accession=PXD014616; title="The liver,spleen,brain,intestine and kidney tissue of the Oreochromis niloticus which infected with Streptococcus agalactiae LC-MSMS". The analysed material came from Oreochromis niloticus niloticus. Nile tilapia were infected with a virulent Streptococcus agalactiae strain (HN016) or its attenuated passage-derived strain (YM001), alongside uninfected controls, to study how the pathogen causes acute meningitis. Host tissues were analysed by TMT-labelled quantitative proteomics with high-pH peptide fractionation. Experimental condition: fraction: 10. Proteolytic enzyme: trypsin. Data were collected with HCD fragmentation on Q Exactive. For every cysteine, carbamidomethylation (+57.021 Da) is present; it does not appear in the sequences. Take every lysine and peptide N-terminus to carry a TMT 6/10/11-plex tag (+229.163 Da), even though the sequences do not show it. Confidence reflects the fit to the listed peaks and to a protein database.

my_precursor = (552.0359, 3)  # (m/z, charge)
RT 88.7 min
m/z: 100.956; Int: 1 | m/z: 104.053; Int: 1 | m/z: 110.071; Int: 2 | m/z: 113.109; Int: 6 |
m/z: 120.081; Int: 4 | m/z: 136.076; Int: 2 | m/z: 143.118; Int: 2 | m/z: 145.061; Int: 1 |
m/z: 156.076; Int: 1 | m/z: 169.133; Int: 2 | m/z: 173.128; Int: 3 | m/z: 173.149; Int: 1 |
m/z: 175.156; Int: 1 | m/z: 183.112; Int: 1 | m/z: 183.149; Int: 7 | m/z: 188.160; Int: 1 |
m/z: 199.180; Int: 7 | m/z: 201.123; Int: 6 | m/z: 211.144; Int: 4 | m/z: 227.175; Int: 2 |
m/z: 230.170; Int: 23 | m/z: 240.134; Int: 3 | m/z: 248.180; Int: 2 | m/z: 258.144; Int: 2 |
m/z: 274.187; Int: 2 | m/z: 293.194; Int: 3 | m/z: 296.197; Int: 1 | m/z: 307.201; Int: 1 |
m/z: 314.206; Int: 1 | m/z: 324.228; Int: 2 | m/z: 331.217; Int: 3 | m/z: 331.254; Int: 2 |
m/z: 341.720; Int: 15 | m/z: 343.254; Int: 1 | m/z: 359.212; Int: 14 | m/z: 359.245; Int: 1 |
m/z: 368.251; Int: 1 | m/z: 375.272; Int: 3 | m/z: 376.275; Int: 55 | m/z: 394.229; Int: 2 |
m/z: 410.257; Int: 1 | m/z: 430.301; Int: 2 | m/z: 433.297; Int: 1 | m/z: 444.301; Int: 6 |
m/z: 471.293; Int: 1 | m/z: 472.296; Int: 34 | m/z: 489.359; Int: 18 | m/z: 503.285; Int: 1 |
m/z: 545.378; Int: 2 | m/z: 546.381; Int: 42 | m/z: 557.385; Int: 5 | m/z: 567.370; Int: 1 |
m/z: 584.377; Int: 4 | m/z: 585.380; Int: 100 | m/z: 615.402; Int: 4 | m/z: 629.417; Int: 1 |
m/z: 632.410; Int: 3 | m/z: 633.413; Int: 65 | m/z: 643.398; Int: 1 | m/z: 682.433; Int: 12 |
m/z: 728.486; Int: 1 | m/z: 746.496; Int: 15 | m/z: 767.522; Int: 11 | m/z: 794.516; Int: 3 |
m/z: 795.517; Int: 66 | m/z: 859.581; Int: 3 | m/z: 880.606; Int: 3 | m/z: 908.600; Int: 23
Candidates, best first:
- ELLPILISGIK (prob. 99%)
Mods: only the fixed ones
Chemical formula: C73[13C]8H142N14[15N]2O19
Calculated mass: 1653.0846 Da
Explained intensity: 87%
Protein match: Vinculin (VCL, A0A669ED67)
Residues: 200-210
Measured neutral mass: 1653.086 Da
Peaks accounted for:
internal-SG	145.061
internal-IS-28	173.128
internal-IS-18	183.112
internal-LP-28	183.149
internal-LL-28	199.180
internal-IS	201.123
internal-LP	211.144
internal-LL	227.175
intact tag	230.170
internal-ISG-18	240.134
internal-ISG	258.144
internal-LIS-18	296.197
internal-LIS	314.206
internal-LLP	324.228
a1	331.217
b1	359.212
y1-17	359.245
y1	376.275
a2	444.301
b2	472.296
y2	489.359
y3	546.381
a3	557.385
b3-18	567.370
b3	585.380
y4-18	615.402
y4	633.413
b4	682.433
y5-18	728.486
y5	746.496
a5	767.522
b5	795.517
y6	859.581
a6	880.606
b6	908.600